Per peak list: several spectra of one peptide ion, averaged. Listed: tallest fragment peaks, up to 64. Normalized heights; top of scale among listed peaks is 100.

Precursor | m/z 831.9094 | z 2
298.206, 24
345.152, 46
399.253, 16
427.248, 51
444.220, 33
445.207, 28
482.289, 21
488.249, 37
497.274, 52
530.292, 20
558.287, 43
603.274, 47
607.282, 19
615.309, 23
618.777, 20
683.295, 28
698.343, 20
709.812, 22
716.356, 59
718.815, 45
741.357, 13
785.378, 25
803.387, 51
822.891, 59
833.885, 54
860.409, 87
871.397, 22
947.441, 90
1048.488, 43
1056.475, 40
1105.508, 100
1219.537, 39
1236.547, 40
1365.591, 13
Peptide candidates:
- LLAEMGTSGSLDGQQR	firm
Calculated monoisotopic mass: 1661.8043 Da; Bond coverage: 11 of 15; Residues the ladder does not order: G13-R16
Fragment matches:
488.249 → y4
603.274 → y5
1048.488 → y10
1105.508 → y11
1236.547 → y12
618.777 → y12 2+
1365.591 → y13
683.295 → y13 2+
718.815 → y14 2+
298.206 → b3
427.248 → b4
558.287 → b5
615.309 → b6
716.356 → b7
803.387 → b8
860.409 → b9
947.441 → b10
709.812 → y14-H2O 2+
698.343 → b7-H2O
785.378 → b8-H2O
399.253 → a4
530.292 → a5
822.891 → precursor-H2O 2+
445.207 → int(LAEM)

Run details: This sample is of Zea mays origin. Acquired with CID fragmentation.